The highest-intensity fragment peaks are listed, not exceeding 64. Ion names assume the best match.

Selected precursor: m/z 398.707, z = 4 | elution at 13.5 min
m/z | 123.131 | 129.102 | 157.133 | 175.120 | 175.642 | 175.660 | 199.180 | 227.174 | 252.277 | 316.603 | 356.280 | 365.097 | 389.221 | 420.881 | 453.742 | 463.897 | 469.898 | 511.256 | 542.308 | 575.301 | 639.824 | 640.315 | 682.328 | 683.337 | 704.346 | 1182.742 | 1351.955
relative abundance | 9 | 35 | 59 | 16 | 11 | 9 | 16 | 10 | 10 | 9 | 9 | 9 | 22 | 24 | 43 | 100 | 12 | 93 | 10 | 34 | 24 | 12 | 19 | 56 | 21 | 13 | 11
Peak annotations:
175.120  y1
389.221  y6^2
453.742  y7^2
511.256  y8^2
575.301  y9^2
639.824  y10^2
704.346  y11^2
469.898  y11^3
542.308  y4-NH3
157.133  a2
Hits:
1. AIEEKDEAFIRDR (99%)
Modifications: none | Elemental formula: C68H110N20O24 | Theoretical neutral mass: 1590.8002 Da | Explained intensity: 48% | Bonds covered: 7 of 12 | From protein: Methyltetrahydrofolate cobalamin methyltransferase (CPZ25_011950, A0A4P9C8U9) | Residues: 18-30 | Protein's organism: Eubacterium maltosivorans | Measured neutral mass: 1590.799 Da

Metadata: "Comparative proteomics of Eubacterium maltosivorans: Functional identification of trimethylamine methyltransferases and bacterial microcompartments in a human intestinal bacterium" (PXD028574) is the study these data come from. The biological material was derived from Eubacterium maltosivorans. Recorded for this sample: material: cells; medium: basal medium with 2.5 g/L peptone and 2.5 g/L yeast extract; treatment: carnitine; dose: 20 mM; time: late exponential phase. Enzymatic digestion was performed using trypsin. Fragment spectra were generated by HCD and measured on Orbitrap Exploris 480.